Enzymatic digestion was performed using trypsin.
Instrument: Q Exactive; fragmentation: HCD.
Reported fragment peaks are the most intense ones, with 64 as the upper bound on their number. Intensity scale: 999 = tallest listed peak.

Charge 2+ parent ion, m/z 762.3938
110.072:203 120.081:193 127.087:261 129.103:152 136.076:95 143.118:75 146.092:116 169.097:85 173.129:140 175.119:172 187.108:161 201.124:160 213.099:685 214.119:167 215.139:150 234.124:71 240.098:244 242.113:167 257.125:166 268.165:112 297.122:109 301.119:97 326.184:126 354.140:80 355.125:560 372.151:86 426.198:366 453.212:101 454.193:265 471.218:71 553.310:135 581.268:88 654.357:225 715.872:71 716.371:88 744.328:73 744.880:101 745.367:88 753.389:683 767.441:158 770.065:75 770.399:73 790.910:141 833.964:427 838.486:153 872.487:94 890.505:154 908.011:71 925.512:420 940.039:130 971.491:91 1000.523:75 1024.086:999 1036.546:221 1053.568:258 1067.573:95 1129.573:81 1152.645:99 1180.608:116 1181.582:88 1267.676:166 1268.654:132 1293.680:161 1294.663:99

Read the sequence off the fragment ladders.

The precursor at m/z 762.3938 with charge 2+ has a neutral mass of 1522.773 Da.

For the y series, read from the C-terminus and start from water plus a proton (19.018):
y2 213.099: +194.081 = a gap consistent with G + H
y3 326.184: +113.085 = L/I
y5 553.310: +227.126 = a gap consistent with A + R, or L/I + N, or Q + V
y6 654.357: +101.047 = T
y7 767.441: +113.084 = L/I
y8 838.486: +71.045 = A
y9 925.512: +87.026 = S
y10 1053.568: +128.056 = Q
y11 1152.645: +99.077 = V
y12 1267.676: +115.031 = D
MH+ - last y ion: 256.10 = tentatively Q + Q

The b-ion series, read from the N-terminus, with a start of 1.007 (one proton):
b2 257.125: +256.118 = tentatively Q + Q
b3 372.151: +115.026 = D
b4 471.218: +99.067 = V
b ion 971.491: +500.273 = an open gap

What the steps support is {256.118}DVQSALT{227.126}L{194.081}; they leave the rest open. Read L as L or I.

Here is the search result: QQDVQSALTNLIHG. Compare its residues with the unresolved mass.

Gap 256.118 -> QQ (256.117)
Gap 227.126 -> NL (227.127)
Gap 194.081 -> HG (194.080)
Whole peptide: calculated 1522.774 Da, measured 1522.773.

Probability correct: 0.99
Identified fragments: imm H = 110.072, y2 = 213.099, int(LT) = 215.139, b2-NH3 = 240.098, b2 = 257.125, y3 = 326.184, b3-H2O = 354.140, b3-NH3 = 355.125, b3 = 372.151, b4-H2O = 453.212, b4-NH3 = 454.193, b4 = 471.218, y5 = 553.310, b5-H2O = 581.268, y6 = 654.357, b13-H2O++ = 715.872, b13-NH3++ = 716.371, precursor-H2O++ = 753.389, y7 = 767.441, y8 = 838.486, y9 = 925.512, b9 = 971.491, y10-NH3 = 1036.546, y10 = 1053.568, y11 = 1152.645, b11-H2O = 1180.608, b11-NH3 = 1181.582, y12 = 1267.676, b12-H2O = 1293.680, b12-NH3 = 1294.663